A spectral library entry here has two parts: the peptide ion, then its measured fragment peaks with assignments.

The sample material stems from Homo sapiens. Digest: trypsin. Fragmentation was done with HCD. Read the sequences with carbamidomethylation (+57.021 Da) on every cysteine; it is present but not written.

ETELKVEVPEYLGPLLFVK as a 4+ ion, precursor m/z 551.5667
119.050: 6
120.082: 7 [Imm-F]
127.088: 8 [GP-CO internal]
129.104: 11 [y(1)-H2O]
130.087: 3 [y(1)-NH3]
136.077: 100 [Imm-Y]
147.114: 13 [y(1)]
155.083: 10 [GP internal]
183.151: 12 [PL-CO internal]
199.109: 17 [PE-CO internal]
199.182: 15 [LL-CO internal]
211.146: 9 [PL internal]
227.104: 47 [PE internal]
227.177: 8 [LL internal]
231.099: 3 [b(2)]
246.183: 13 [y(2)]
261.162: 8 [LF internal]
268.167: 11 [LGP internal]
272.175: 6
324.230: 8 [PLL internal]
328.171: 7
342.133: 7 [b(3)-H2O]
353.258: 6
358.742: 34 [y(6)++]
362.174: 4
374.247: 3 [LLF internal]
381.252: 4 [LGPL internal]
385.259: 6
387.251: 7 [y(7)++]
390.169: 19 [PEY internal]
393.253: 22 [y(3)]
455.218: 7 [b(4)-H2O]
456.282: 14 [KVEV internal]
471.299: 10 [PLLF internal]
506.337: 28 [y(4)]
513.318: 10
528.325: 6
554.346: 3
560.279: 7 [PEYLG internal]
598.360: 5
619.424: 18 [y(5)]
624.239: 6
626.402: 11
627.397: 10
628.412: 9
664.367: 7
682.379: 13 [b(6)-H2O]
716.475: 34 [y(6)]
741.504: 9
755.469: 3
773.497: 67 [y(7)]
811.425: 20 [b(7)-H2O]
829.439: 8 [b(7)]
854.591: 3
886.583: 11 [y(8)]
910.497: 28 [b(8)-H2O]
911.488: 11
928.507: 28 [b(8)]
930.522: 4
966.615: 6
1049.636: 6
1050.652: 3
1136.586: 12 [b(10)-H2O]
1154.604: 26 [b(10)]
Assignment confidence: very strong, 99%

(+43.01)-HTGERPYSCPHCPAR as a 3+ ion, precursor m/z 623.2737
181.072: 14 [b(1)]
207.123: 3 [PH-CO internal]
235.117: 3 [PH internal]
239.113: 6
255.107: 3
282.117: 3 [b(2)]
320.651: 4 [y(5)++]
343.208: 11 [y(3)]
369.178: 16 [y(6)++]
467.749: 3
468.252: 8
503.235: 17 [y(4)]
523.243: 4
543.726: 5
548.714: 3
551.754: 10
554.305: 4
557.720: 3 [b(9)-NH3++]
573.832: 3
582.580: 3
587.831: 4
591.301: 6
593.273: 5
593.813: 7
594.303: 3
597.250: 7
601.779: 3
602.289: 15
602.593: 3
602.934: 74
605.919: 3
606.257: 5 [b(10)-NH3++]
608.938: 81
610.389: 4
611.595: 24
613.816: 4
614.774: 8 [b(10)++]
615.288: 11
617.268: 16 [precursor-H2O+++]
617.598: 100 [precursor-NH3+++]
640.293: 9 [y(5)]
643.354: 3
660.775: 4
663.325: 7
674.773: 3 [b(11)-NH3++]
692.305: 3 [y(11)-NH3++]
700.812: 4 [y(11)++]
737.350: 21 [y(6)]
791.378: 7
793.849: 37 [y(13)++]
801.469: 4
813.362: 4
835.364: 6 [y(14)-H2O++]
835.862: 8 [y(14)-NH3++]
844.373: 71 [y(14)++]
848.404: 12
849.362: 11
850.894: 6
935.490: 5
1012.505: 3
1023.416: 3
1102.499: 3
1114.438: 4 [b(9)-NH3]
1131.475: 3 [b(9)]
Assignment confidence: very strong, 99%